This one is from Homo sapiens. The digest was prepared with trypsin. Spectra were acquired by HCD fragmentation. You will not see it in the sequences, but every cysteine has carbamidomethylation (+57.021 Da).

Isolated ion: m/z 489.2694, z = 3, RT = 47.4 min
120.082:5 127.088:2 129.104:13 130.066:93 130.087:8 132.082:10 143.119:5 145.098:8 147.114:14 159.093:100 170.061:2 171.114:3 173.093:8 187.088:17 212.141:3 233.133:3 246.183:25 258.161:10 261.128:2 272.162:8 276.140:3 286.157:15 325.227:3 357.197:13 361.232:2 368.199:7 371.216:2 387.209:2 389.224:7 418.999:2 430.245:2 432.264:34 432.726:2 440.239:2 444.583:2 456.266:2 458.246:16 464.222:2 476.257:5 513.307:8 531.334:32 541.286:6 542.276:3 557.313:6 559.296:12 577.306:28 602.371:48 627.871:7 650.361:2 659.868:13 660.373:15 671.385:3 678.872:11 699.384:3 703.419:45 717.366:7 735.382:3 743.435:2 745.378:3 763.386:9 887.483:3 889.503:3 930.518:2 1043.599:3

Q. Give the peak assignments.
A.
147.114 y1 +K
246.183 y2 +V
432.264 y3 +W
531.334 y4 +V
602.371 y5 +A
703.419 y6 +T
889.503 y7 +W
276.140 b2 +KM(ox)
389.224 b3 +I
476.257 b4 +S
577.306 b5 +T
763.386 b6 +W
432.726 b7++ +T
129.104 y1-H2O
130.087 y1-NH3
212.141 b2-CH4SO
325.227 b3-CH4SO
371.216 b3-H2O
458.246 b4-H2O
513.307 b5-CH4SO
559.296 b5-H2O
699.384 b6-CH4SO
745.378 b6-H2O
361.232 a3
143.119 internal AV-CO
145.098 internal TA-CO
171.114 internal AV
173.093 internal TA
233.133 internal M(ox)I-CO
258.161 internal VW-CO
261.128 internal M(ox)I
272.162 internal TAV
286.157 internal VW
357.197 internal AVW
456.266 internal AVWV
159.093 immonium W

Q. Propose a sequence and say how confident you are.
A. KM(ox)ISTWTAVWVK (confidence 0.99)

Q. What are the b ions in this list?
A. b2, b3, b4, b5, b6 and b7.

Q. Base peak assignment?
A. m/z 159.093 is labelled immonium W, which refers to the immonium ion of tryptophan.

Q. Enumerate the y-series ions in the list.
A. y1, y2, y3, y4, y5, y6 and y7.